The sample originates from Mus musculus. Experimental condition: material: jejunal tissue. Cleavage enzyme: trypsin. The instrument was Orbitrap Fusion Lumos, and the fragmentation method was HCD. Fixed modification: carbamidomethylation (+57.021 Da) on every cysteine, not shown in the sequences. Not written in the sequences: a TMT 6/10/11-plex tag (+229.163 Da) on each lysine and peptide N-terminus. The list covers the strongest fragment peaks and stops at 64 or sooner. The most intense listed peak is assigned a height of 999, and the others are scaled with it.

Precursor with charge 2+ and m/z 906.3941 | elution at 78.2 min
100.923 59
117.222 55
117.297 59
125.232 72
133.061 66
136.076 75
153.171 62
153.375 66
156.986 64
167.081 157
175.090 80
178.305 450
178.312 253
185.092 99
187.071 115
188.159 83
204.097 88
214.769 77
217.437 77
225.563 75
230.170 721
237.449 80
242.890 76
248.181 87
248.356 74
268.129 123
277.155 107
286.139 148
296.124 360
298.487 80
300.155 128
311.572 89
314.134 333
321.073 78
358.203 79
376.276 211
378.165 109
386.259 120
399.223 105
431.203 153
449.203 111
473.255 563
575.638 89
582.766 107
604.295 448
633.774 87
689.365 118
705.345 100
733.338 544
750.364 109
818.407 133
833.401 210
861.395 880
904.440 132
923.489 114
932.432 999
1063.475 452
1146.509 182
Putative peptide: QDMEQAMTPSEMAN [0.99]
Modifications: only the fixed ones
Calculated monoisotopic mass: 1810.7739 Da
Precursor mass error: -0.1 ppm
Share of listed intensity explained: 62%
Cleavages seen: 8 of 13
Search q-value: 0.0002
From protein: ADP-ribosylation factor-like protein 1 (Arl1, P61211)
Position in protein: 128-141
Stretches of unproven order: Q1-D2, T8-M12
Annotated peaks: b6+ = 932.432, b5+ = 861.395, whole tag = 230.170, b2+ = 473.255, b4+ = 733.338, b7+ = 1063.475, b3+ = 604.295, PSE-H2O internal = 296.124, PSE internal = 314.134, a5+ = 833.401, b8-H2O+ = 1146.509, PS-H2O internal = 167.081, TPS internal = 286.139, a6+ = 904.440, TPS-H2O internal = 268.129, y2-NH3+ = 187.071, a4+ = 705.345, PS internal = 185.092, y2+ = 204.097, y1+ = 133.061